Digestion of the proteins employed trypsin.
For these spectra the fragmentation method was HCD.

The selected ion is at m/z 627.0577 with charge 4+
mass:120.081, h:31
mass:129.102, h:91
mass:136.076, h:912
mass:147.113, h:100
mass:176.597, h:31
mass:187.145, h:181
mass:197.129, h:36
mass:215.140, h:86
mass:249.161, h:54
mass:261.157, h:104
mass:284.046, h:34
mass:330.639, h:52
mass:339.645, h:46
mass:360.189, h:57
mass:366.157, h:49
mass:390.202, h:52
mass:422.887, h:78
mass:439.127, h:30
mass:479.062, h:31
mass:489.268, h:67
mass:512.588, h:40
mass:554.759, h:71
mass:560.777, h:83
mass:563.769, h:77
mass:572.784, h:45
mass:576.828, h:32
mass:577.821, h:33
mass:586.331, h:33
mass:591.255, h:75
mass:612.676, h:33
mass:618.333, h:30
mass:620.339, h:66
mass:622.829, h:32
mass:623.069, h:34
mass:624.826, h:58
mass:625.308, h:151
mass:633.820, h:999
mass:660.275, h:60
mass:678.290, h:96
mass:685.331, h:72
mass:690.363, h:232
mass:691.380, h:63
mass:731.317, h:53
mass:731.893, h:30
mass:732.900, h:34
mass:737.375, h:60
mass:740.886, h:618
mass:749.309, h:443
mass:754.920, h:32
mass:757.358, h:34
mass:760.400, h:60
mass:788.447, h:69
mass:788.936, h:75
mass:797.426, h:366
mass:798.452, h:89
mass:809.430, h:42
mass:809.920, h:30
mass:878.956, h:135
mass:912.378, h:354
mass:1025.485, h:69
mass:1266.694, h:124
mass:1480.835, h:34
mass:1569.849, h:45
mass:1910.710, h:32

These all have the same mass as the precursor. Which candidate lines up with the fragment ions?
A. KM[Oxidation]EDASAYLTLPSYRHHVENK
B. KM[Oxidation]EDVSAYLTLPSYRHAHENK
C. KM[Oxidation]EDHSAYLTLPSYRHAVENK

A: KM[Oxidation]EDASAYLTLPSYRHHVENK. b and y ions that find a matching peak: 16 for A, 3 for B and 4 for C.

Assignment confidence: 99%
Peak identities: 147.113 y1 | 261.157 y2 | 390.202 y3 | 489.268 y4 | 633.820 y10²⁺ | 422.887 y10³⁺ | 690.363 y11²⁺ | 740.886 y12²⁺ | 797.426 y13²⁺ | 878.956 y14²⁺ | 591.255 b5 | 678.290 b6 | 339.645 b6²⁺ | 749.309 b7 | 912.378 b8 | 563.769 b10²⁺ | 129.102 y1-H2O | 624.826 y10-H2O²⁺ | 625.308 y10-NH3²⁺ | 731.893 y12-H2O²⁺ | 660.275 b6-H2O | 330.639 b6-H2O²⁺ | 731.317 b7-H2O | 366.157 b7-H2O²⁺ | 554.759 b10-H2O²⁺ | 187.145 int(LT-CO) | 197.129 int(LT-H2O) | 215.140 int(LT) | 136.076 immonium Y